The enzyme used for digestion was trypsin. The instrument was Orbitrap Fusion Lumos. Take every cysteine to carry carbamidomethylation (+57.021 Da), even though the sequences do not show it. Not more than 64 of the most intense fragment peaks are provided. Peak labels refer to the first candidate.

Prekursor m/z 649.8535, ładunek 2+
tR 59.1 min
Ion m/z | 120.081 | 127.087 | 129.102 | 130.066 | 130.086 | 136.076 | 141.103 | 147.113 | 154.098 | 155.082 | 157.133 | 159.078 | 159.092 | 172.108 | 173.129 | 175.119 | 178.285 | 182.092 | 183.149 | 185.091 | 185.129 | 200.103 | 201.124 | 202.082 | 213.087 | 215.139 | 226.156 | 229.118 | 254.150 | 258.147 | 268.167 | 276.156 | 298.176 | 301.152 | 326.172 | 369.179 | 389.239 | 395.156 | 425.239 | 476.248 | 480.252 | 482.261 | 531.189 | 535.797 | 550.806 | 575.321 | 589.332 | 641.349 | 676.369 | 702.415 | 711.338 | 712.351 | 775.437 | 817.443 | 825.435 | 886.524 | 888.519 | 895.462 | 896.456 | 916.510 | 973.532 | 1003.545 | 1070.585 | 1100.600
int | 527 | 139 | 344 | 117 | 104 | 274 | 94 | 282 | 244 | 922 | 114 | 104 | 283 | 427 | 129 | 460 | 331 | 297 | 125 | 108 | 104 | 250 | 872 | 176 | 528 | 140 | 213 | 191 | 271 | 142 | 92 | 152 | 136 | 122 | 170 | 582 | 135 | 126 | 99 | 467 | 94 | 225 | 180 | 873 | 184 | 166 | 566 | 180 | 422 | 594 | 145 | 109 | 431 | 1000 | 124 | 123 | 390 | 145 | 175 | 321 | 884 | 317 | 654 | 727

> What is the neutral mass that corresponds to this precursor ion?
It is 1297.692 Da, since (m/z − 1.00728) × 2 gives that value.

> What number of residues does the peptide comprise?
12 residues.

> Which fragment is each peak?
  175.119 y_1
  476.248 y_4
  589.332 y_5
  702.415 y_6
  817.443 y_7
  916.510 y_8
  973.532 y_9
  1070.585 y_10
  535.797 y_10^2
  229.118 b_2
  326.172 b_3
  482.261 b_5
  201.124 a_2
  298.176 a_3
  254.150 int PGV
  268.167 int LPG
  369.179 int PGVD

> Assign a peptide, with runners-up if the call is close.
N(deam)LPGVDILSVDR [0.95]